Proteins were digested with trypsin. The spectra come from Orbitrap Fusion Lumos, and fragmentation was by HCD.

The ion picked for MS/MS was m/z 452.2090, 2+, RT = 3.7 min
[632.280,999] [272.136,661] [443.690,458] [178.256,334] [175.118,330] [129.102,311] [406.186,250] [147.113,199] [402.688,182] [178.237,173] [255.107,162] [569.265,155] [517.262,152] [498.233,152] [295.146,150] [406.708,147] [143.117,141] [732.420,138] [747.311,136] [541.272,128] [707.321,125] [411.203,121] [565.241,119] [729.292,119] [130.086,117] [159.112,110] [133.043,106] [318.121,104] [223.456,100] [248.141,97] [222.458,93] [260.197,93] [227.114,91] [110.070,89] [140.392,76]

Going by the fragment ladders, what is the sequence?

The precursor at m/z 452.2090, charge 2+, has a neutral mass of 902.403 Da.

The y ions, taken from the C-terminus, build up from water plus a proton (19.018):
y1 175.118: +156.100 = R
y3 406.186: +231.068 = tentatively A + C(+57.02), order unknown
y5 632.280: +226.094 = tentatively E + P, order unknown
y6 747.311: +115.031 = D
Interval from the last y ion to the full peptide (MH+): 156.10 = R

b series (read from the N-terminus; start 1.007, a proton):
b2 272.136: +271.129 = tentatively D + R, order unknown
b4 498.233: +226.097 = tentatively E + P, order unknown
b5 569.265: +71.032 = A
b6 729.292: +160.027 = C(+57.02)
Delta mass, final b ion to full peptide (MH+ minus water): 156.11 = R

That gives RD<gap 226.097>AC[Carbamidomethyl]R; these steps do not settle the rest.

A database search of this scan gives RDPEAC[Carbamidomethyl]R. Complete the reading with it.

PE accounts for the 226.097 gap (calc. 226.095).
The whole peptide comes to 902.403 Da, against 902.403 measured.

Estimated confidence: almost certain, 99%
Peak labels:
y5	632.280
b2	272.136
p-NH3++	443.690
y1	175.118
y3	406.186
b2-NH3	255.107
b5	569.265
b4	498.233
y6	747.311
a5	541.272
b6	729.292
C(cam) immonium	133.043
y2-NH3	318.121